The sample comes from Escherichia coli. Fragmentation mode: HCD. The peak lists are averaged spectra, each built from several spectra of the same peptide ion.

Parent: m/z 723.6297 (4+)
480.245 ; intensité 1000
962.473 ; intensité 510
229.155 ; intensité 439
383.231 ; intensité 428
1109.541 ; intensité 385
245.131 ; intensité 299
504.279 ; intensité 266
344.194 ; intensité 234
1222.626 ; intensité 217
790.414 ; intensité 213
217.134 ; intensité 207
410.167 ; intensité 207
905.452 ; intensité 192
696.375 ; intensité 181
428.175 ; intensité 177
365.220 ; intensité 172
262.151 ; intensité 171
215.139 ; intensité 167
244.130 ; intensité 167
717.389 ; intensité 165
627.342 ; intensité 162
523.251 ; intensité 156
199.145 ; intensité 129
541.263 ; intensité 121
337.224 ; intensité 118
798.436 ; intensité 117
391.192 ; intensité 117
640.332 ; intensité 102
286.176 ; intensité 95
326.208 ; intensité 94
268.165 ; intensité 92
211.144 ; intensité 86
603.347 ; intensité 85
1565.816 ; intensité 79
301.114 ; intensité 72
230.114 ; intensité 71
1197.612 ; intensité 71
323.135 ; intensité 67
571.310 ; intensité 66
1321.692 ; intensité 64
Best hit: VVSIGDINVANDLP(ox)FVLFGGMNVLESR (confidence 99%)
Elemental formula: C129H207N33O40S; Share of listed intensity explained: 38%; Cleavages seen: 15 of 26; Protein: 2-dehydro-3-deoxyphosphooctonate aldolase (kdsA, P0A715); Residues: 5-31; Organism: Escherichia coli
Marked peaks:
m/z 199.145: b(2)+
m/z 244.130: y(4)-NH3++
m/z 262.151: y(2)+
m/z 268.165: b(3)-H2O+
m/z 286.176: b(3)+
m/z 301.114: int AND
m/z 391.192: y(3)+
m/z 504.279: y(4)+
m/z 571.310: b(6)+
m/z 603.347: y(5)+
m/z 717.389: y(6)+
m/z 798.436: b(8)+
m/z 905.452: y(8)+
m/z 962.473: y(9)+
m/z 1109.541: y(10)+
m/z 1197.612: b(12)+
m/z 1222.626: y(11)+
m/z 1321.692: y(12)+